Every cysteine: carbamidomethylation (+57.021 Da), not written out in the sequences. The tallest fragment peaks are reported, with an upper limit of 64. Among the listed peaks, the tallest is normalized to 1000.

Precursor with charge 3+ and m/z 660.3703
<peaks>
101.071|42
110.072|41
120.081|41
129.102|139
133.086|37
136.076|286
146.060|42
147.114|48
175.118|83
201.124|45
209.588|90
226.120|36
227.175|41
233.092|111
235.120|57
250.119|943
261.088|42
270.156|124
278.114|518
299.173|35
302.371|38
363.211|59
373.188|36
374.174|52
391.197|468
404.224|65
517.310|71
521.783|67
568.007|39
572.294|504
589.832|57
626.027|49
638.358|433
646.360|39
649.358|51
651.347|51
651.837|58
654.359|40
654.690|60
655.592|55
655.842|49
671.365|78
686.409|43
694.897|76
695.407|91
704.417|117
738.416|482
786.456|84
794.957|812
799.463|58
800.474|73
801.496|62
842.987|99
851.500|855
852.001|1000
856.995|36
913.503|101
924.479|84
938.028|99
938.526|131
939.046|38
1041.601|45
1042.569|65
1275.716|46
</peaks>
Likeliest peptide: NYLLSLPHKNKVPWNR
Estimated probability: 0.99
Alternative assignments: nothing close
Mods: none
Elemental formula: C92H143N27O22
Calculated mass: 1978.0901 Da
Matched intensity: 80%
Protein match: Mitogen-activated protein kinase 1 (MAPK1, P28482)
Species: Homo sapiens
Neutral mass: 1978.089 Da
Order not shown by the fragments: N1-Y2, P13-N15
Annotation:
<peaks>
101.071|42 [?]
110.072|41 [imm. H]
120.081|41 [?]
129.102|139 [?]
133.086|37 [?]
136.076|286 [imm. Y]
146.060|42 [?]
147.114|48 [?]
175.118|83 [y1]
201.124|45 [internal LS]
209.588|90 [?]
226.120|36 [?]
227.175|41 [internal LL]
233.092|111 [?]
235.120|57 [internal PH]
250.119|943 [a2]
261.088|42 [b2-NH3]
270.156|124 [?]
278.114|518 [b2]
299.173|35 [?]
302.371|38 [?]
363.211|59 [internal PHK]
373.188|36 [b3-H2O]
374.174|52 [b3-NH3]
391.197|468 [b3]
404.224|65 [?]
517.310|71 [?]
521.783|67 [?]
568.007|39 [?]
572.294|504 [y4]
589.832|57 [y9(2+)]
626.027|49 [?]
638.358|433 [y10(2+)]
646.360|39 [b11-NH3(2+)]
649.358|51 [?]
651.347|51 [?]
651.837|58 [?]
654.359|40 [precursor-H2O(3+)]
654.690|60 [precursor-NH3(3+)]
655.592|55 [?]
655.842|49 [?]
671.365|78 [y5]
686.409|43 [?]
694.897|76 [y11(2+)]
695.407|91 [b12-H2O(2+)]
704.417|117 [b12(2+)]
738.416|482 [y12(2+)]
786.456|84 [y13-NH3(2+)]
794.957|812 [y13(2+)]
799.463|58 [y6]
800.474|73 [?]
801.496|62 [?]
842.987|99 [y14-NH3(2+)]
851.500|855 [y14(2+)]
852.001|1000 [y14(2+) 13C]
856.995|36 [?]
913.503|101 [y7]
924.479|84 [?]
938.028|99 [?]
938.526|131 [?]
939.046|38 [?]
1041.601|45 [y8]
1042.569|65 [?]
1275.716|46 [y10]
</peaks>

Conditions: Species of origin: Homo sapiens. The peptides come from proteins digested with trypsin. These are HCD spectra.